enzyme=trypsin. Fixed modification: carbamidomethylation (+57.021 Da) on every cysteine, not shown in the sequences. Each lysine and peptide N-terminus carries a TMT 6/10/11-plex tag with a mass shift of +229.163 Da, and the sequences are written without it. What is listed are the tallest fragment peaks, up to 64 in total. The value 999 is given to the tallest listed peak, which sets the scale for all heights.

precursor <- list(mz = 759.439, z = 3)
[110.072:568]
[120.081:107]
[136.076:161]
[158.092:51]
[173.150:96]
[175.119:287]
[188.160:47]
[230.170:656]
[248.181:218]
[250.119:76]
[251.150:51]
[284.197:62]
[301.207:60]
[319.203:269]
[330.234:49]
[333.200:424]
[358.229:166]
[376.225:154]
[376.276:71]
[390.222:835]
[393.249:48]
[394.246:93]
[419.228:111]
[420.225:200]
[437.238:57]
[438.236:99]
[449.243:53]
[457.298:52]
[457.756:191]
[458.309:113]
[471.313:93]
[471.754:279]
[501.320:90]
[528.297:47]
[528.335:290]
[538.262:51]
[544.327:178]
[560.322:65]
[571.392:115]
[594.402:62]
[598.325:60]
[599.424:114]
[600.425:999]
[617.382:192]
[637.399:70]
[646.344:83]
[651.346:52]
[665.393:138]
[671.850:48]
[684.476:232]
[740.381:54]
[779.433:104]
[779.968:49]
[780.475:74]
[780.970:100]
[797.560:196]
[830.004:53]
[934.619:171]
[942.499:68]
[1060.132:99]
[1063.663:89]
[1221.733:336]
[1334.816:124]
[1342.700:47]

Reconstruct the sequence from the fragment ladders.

The precursor appears at m/z 759.439 with charge 3+; its neutral mass is 2275.295 Da.

y series, C-terminal residue first, counted from water plus a proton (19.018):
y1 175.119: +156.101 = R
y? 458.309: +283.190 = an open gap
y? 571.392: +113.083 = L/I
y? 684.476: +113.084 = L/I
y? 797.560: +113.084 = L/I
y? 934.619: +137.059 = H
y? 1063.663: +129.044 = E
y? 1221.733: +158.070 = possibly A + S, or G + T (order not shown)
y? 1334.816: +113.083 = L/I
MH+ minus the last y ion: 941.49 = an open gap

b-ion series, N-terminus onward, starting at 1.007 (a proton):
b1 358.229: +357.222 = Q with the terminal +229.16
b2 471.313: +113.084 = L/I
b3 528.335: +57.022 = G
b4 665.393: +137.058 = H
b5 779.433: +114.040 = N
b6 942.499: +163.066 = Y
b? 1342.700: +400.201 = an open gap

These steps get as far as QLGHNYL[158.070 Da]EHLLL[283.190 Da]R, leaving the gaps open. Mass does not tell L from I, so L stands for either.

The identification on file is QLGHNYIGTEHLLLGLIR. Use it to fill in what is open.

GT weighs 158.069, for the gap of 158.070.
GLI weighs 283.190, for the gap of 283.190.
Peptide mass: 2275.300 Da (calculated).

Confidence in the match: very high
Explained peaks: 390.222 b5++, 230.170 intact tag, 110.072 imm H, 333.200 b4++, 1221.733 y11, 528.335 b3, 175.119 y1, 471.754 b6++, 684.476 y6, 797.560 y7, 934.619 y8, 358.229 b1, 136.076 imm Y, 665.393 b4, 1334.816 y12, 571.392 y5, 458.309 y4, 779.433 b5, 471.313 b2, 1063.663 y9, 637.399 a4, 942.499 b6, 284.197 internal LLG, 598.325 b9-H2O++, 740.381 b11++, 251.150 internal HL, 158.092 y1-NH3, 330.234 a1, 671.850 b10++, 528.297 b7++, 1342.700 b10